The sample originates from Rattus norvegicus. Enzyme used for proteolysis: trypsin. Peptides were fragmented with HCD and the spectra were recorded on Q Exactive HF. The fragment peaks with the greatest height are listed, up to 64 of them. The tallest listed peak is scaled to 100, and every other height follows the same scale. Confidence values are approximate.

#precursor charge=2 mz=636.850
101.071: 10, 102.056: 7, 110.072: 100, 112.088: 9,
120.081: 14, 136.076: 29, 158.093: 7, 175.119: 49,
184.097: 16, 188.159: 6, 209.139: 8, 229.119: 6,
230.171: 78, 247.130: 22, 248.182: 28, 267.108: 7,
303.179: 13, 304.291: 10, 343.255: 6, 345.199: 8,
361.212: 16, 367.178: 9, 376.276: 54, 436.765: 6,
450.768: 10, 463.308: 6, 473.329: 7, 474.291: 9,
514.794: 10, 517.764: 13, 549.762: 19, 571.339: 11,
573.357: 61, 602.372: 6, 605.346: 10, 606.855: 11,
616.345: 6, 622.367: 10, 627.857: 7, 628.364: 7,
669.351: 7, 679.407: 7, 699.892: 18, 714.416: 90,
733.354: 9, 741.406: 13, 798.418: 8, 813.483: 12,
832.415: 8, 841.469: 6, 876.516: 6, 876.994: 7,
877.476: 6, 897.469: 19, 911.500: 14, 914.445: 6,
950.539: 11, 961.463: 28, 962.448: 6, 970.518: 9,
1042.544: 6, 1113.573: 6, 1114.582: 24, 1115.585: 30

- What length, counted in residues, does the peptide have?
  Peptide length = 8 residues.

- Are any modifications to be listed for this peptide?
  Yes, the peptide is modified: a TMT 6/10/11-plex tag on the N-terminus.

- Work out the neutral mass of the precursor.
  Computed: 1271.685 Da. Method: (m/z − 1.00728) × 2.

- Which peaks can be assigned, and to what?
  175.119 -> y1, 303.179 -> y2, 345.199 -> b1, 605.346 -> b3, 841.469 -> b5, 970.518 -> b6, 158.093 -> y1-NH3, 101.071 -> imm. Q, 102.056 -> imm. E, 110.072 -> imm. H, 112.088 -> imm. R-NH3, 120.081 -> imm. F, 230.171 -> intact tag

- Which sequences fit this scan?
  [+229.1629]-DLFHVEQR, probability 0.95
Probably co-isolated: [+229.1629]-NM[+15.9949]QNVEHVPLTLDR/3 at m/z 637.67, with 714.416 -> y6, 733.354 -> b4, 813.483 -> y7, 832.415 -> b5, 950.539 -> y8, 961.463 -> b6